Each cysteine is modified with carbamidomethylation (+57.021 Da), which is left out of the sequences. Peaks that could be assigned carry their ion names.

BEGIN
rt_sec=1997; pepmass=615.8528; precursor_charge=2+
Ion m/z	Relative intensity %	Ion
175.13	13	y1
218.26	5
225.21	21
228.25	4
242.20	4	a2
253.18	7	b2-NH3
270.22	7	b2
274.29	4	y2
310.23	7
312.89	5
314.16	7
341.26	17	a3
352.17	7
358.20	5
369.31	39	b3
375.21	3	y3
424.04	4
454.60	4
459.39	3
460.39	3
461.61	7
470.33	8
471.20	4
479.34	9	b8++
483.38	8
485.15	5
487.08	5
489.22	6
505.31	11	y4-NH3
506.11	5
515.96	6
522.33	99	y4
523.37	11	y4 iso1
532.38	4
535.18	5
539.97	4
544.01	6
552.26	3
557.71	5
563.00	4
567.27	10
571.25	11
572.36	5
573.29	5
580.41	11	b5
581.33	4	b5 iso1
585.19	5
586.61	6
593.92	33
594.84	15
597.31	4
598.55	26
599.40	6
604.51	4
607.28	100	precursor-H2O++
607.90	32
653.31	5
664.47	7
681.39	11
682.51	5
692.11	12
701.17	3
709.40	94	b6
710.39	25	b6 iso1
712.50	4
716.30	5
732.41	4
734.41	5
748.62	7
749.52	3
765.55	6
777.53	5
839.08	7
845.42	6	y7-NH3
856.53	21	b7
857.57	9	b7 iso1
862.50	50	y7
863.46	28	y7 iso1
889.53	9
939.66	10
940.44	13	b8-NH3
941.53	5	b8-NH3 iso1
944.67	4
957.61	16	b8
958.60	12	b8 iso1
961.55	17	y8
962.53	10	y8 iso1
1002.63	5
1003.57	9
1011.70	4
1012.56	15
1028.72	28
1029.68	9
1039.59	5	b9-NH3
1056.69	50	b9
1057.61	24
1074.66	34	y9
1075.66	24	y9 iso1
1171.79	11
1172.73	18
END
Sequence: RLVPNEFTVR
Confidence: almost certain, 99%
Elemental formula: C55H91N17O15 | Calculated monoisotopic mass: 1229.6881 Da | Precursor mass error: +2.4 ppm | Explained intensity: 58% | Backbone bonds with an ion: 8 of 9 | Source protein: FHA domain-containing protein (H641_03992, U1GJU4) | Observed mass: 1229.691 Da | Order taken from the database: P4-N5

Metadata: This one is from Cutibacterium granulosum DSM 20700. For digestion, trypsin was used. MS2 spectra: CID, acquired on Orbitrap Fusion Lumos. Fragment m/z values are accurate only to about 0.5.